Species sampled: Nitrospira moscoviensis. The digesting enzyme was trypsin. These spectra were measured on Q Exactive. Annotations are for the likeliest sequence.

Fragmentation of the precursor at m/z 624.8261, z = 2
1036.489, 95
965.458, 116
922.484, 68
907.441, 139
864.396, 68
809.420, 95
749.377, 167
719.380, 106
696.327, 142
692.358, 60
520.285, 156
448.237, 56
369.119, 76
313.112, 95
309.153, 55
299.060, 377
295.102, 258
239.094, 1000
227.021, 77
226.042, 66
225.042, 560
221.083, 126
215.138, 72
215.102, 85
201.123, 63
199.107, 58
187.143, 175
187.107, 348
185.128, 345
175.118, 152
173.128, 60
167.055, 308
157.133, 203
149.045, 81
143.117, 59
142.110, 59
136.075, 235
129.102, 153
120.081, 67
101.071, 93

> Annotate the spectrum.
y4 at 448.237 | y6 at 692.358 | y7 at 749.377 | y8 at 864.396 | y9 at 965.458 | b2 at 185.128 | y1-H2O at 129.102 | a2 at 157.133 | imm F at 120.081

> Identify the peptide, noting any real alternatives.
LAVTDGPFAETK, 99%

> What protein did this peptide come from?
YCII-related domain-containing protein (NITMOv2_0940, A0A0K2G928), residues 106 to 117.

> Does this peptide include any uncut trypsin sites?
Zero.

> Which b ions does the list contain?
b2.